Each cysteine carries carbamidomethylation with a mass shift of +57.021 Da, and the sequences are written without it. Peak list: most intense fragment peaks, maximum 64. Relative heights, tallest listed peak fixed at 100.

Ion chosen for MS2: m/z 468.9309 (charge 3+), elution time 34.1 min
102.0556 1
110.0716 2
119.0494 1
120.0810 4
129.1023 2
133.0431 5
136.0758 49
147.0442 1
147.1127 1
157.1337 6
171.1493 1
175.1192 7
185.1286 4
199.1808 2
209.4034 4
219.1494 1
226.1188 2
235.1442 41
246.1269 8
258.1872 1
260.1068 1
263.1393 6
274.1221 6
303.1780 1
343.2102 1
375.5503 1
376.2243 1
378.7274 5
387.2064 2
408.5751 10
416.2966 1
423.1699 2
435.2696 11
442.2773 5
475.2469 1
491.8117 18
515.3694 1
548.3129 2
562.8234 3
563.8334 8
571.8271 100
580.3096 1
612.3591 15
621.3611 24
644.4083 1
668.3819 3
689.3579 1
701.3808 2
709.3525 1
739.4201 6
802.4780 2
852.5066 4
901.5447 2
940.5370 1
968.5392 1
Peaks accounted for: 175.1192 = y1 +R, 442.2773 = y4 +PGL, 343.2102 = y6++ +SR, 378.7274 = y7++ +A, 435.2696 = y8++ +I, 491.8117 = y9++ +L, 571.8271 = y10++ +C, 621.3611 = y11++ +V, 263.1393 = b2 +YV, 423.1699 = b3 +C, 668.3819 = y6-NH3, 739.4201 = y7-NH3, 852.5066 = y8-NH3, 562.8234 = y10-H2O++, 612.3591 = y11-H2O++, 235.1442 = a2, 157.1337 = int IA-CO, 185.1286 = int IA, 246.1269 = int CL-CO, 260.1068 = int VC, 274.1221 = int CL, 387.2064 = int CLI, 133.0431 = C(cam) immonium, 136.0758 = Y immonium
Call: YVCLIASRPGLR [near certain]
PTMs: only the fixed ones
Calculated monoisotopic mass: 1403.7707 Da
Mass error: +0.1 ppm
Protein: Uracil phosphoribosyltransferase (upp, A0AAE5ZLC1)
Position in protein: 176-187
Order taken from the database: S7-R8, P9-L11

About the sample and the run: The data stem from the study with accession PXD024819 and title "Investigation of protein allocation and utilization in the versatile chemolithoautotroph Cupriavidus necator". The origin of the sample is Cupriavidus necator H16. The study asks how the chemolithoautotroph Cupriavidus necator H16 allocates its proteome across growth conditions. Cells were grown in chemostats limited by fructose, formate, succinate or ammonium, with the dilution (growth) rate raised stepwise from 0.05 to 0.25 per hour. Steady-state proteomes were quantified label-free and used to constrain a resource balance analysis model. Sample details: strain: H16 (DSM 428); genome: GCA_000009285.2; material: whole cells; setting: chemostat steady state; medium: minimal medium, ammonium limitation (fructose carbon source); dilution rate: 0.20 per hour. The enzyme used for digestion was trypsin. Fragmentation: HCD; instrument: Q Exactive HF.